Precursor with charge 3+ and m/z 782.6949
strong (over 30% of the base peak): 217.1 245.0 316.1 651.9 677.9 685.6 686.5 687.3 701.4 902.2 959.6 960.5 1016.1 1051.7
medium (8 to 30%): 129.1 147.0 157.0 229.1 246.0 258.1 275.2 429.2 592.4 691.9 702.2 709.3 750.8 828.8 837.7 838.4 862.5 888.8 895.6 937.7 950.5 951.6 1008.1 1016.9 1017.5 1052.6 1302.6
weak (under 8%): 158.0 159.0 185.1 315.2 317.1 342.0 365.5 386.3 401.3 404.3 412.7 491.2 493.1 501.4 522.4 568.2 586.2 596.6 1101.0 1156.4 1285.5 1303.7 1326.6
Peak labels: 147.0 is y1, 275.2 is y2, 404.3 is y3, 491.2 is y4, 592.4 is y5, 1302.6 is y12, 651.9 is y12^2+, 837.7 is y15^2+, 902.2 is y16^2+, 959.6 is y17^2+, 1016.1 is y18^2+, 677.9 is y18^3+, 1051.7 is y19^2+, 701.4 is y19^3+, 245.0 is b2, 316.1 is b3, 429.2 is b4, 129.1 is y1-18, 258.1 is y2-17, 386.3 is y3-18, 1285.5 is y12-17, 950.5 is y17-18^2+, 217.1 is a2, 401.3 is a4, 1303.7 is y12 isotope
Likeliest peptide: DEALDEENKPGGQQDKTSEQK (firm)
Formula: C94H152N28O42; Intensity explained: 54%; Protein match: Microtubule-associated protein 1A (Map1a, Q9QYR6); Position in protein: 1376-1396; Taxon: Mus musculus; Precursor neutral mass: 2345.063 Da; Residues the ladder does not order: D1-E2, E7-K9, P10-K16

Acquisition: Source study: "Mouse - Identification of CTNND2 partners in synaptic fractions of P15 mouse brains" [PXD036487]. The sample comes from Mus musculus. Sample details: strain: Swiss; material: brain synaptic membrane fraction; time: postnatal day 15. The proteins had been digested by trypsin. Peptides were fragmented with HCD and the spectra were recorded on Orbitrap Fusion. The fragment scans are low resolution (about ±0.5 m/z).